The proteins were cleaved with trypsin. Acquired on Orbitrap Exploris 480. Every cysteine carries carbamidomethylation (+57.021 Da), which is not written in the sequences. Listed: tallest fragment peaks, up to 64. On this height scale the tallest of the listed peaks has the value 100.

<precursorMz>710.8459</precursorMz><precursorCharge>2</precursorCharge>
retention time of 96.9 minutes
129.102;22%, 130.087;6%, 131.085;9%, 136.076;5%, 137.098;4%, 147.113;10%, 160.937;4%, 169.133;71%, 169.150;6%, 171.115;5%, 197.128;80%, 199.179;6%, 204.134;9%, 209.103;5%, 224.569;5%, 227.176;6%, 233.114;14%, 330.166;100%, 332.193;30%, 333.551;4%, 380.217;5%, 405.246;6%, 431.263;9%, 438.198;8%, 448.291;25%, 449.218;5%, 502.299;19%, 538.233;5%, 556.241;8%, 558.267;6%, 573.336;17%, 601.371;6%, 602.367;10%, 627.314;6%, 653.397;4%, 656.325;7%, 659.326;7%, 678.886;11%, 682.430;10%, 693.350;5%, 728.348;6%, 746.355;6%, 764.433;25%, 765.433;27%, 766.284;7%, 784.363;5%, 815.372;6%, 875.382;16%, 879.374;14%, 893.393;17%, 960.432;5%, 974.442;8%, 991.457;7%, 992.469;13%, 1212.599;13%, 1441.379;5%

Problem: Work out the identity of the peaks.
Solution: 233.114 [y_2 +VD], 330.166 [y_3 +P], 227.176 [b_2 +LL], 659.326 [b_6], 746.355 [b_7 +S], 893.393 [b_8 +M[Oxidation]], 992.469 [b_9 +V], 960.432 [y_9-18], 728.348 [b_7-18], 875.382 [b_8-18], 974.442 [b_9-18], 199.179 [a_2]

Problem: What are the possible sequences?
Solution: LLDTDTSM[Oxidation]VVPVD
Confidence: confident